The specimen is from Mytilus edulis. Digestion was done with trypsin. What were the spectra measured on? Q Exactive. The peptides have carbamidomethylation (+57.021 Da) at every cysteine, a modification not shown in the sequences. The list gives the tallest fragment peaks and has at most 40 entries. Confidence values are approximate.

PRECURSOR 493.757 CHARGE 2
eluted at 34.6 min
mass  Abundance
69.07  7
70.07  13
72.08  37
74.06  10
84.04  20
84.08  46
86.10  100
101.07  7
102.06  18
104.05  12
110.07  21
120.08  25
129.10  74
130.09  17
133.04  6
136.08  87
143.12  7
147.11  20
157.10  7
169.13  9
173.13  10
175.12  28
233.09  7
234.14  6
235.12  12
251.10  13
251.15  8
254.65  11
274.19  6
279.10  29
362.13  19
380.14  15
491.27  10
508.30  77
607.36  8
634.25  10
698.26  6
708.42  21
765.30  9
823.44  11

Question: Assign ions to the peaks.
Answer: 70.07 immonium P; 72.08 immonium V; 74.06 immonium T; 110.07 immonium H; 136.08 immonium Y; 175.12 y1; 235.12 int PH; 251.10 a2; 254.65 y4 2+; 274.19 y2; 279.10 b2; 362.13 b3-H2O; 380.14 b3; 491.27 y4-NH3; 508.30 y4; 607.36 y5; 708.42 y6; 823.44 y7

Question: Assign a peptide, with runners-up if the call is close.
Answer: YDTVPHVR
P(correct): 0.99
Alternatives: nothing close

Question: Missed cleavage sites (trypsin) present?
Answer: It has none.